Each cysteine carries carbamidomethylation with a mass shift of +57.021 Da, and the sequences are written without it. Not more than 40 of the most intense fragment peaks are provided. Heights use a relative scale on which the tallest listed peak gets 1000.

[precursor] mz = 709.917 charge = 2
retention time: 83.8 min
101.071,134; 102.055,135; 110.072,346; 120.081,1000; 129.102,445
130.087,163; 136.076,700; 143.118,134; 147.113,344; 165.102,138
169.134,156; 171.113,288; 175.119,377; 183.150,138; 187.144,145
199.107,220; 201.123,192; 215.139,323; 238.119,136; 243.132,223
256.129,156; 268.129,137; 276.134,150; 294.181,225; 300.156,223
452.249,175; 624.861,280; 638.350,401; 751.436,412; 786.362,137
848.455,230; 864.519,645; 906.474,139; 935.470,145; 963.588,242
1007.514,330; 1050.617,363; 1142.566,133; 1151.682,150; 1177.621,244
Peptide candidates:
1. LGPTSVLLSVSAFK	confident
Modifications: none | Chemical formula: C66H111N15O19 | Monoisotopic mass: 1417.8181 Da | Matched intensity: 55% | Bond coverage: 9 of 13 | Protein match: NACHT, LRR and PYD domains-containing protein 6 (Nlrp6, Q91WS2) | Neutral mass: 1417.819 Da | Residues whose order the peaks leave open: L1-G2, P3-T4, S9-V10, S11-A12
Explained peaks: [(120.081, "imm F"), (129.102, "y1-H2O"), (130.087, "y1-NH3"), (143.118, "a2"), (147.113, "y1"), (171.113, "b2"), (199.107, "PT internal"), (201.123, "LS internal"), (238.119, "GPT-H2O internal"), (256.129, "GPT internal"), (294.181, "y2"), (452.249, "y4"), (624.861, "y12^2+"), (638.350, "y6"), (751.436, "y7"), (864.519, "y8"), (963.588, "y9"), (1050.617, "y10")]

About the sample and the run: The sample was prepared from Mus musculus. Jejunum enterocyte lysates (Triton X-100/NP40); lactose-agarose pull-down with on-bead trypsin/LysC digestion, or Gal3-His Ni-NTA pull-down, SDS-PAGE band, in-gel digestion, StageTip desalting; nanoLC-MS/MS on Q Exactive HF-X or Orbitrap Fusion. Recorded for this sample: strain: C57BL/6; material: jejunum enterocytes. Peptides were produced with trypsin as the protease. Fragmentation = HCD.